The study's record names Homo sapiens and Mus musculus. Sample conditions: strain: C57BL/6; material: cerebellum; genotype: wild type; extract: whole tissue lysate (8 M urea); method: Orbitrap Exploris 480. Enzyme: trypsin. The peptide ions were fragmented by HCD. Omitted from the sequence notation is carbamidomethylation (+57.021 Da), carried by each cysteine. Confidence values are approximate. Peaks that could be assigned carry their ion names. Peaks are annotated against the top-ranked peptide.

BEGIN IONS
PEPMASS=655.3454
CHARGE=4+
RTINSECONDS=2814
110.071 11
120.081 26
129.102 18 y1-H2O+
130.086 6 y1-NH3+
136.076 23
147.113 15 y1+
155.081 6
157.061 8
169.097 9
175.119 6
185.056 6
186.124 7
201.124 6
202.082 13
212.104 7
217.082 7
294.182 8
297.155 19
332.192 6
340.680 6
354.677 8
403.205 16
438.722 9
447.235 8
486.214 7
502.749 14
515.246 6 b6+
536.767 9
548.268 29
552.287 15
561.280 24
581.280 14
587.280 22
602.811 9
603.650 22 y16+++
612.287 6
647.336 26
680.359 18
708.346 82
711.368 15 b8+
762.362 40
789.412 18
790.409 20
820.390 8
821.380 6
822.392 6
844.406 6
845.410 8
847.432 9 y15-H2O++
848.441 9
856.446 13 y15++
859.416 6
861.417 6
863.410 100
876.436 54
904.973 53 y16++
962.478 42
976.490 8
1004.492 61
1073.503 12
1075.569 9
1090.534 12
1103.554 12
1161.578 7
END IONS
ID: TSAASPPVVPSAEQPRPIVEEELSK - 0.90
Chemical formula: C114H188N30O40
Monoisotopic mass: 2617.3599 Da
Mass error: -2.8 ppm
Cleavages seen: 5 of 24
Source protein: Protein phosphatase inhibitor 2 (Ppp1r2, Q9DCL8)
Location: 19-43
Species: Mus musculus
Order not shown by the fragments: T1-P6, P7-V8, S11-S24
Probable second peptide in the scan: ERFQFPAQVTDVSENAK, charge 3, m/z 655.99; its peaks: 332.19 is y3+, 548.27 is y5+, 561.28 is b4+, 647.34 is y6+, 708.35 is b5+, 762.36 is y7+, 863.41 is y8+, 876.44 is b7+, 962.48 is y9+, 1004.49 is b8+, 1090.53 is y10+, 1161.58 is y11+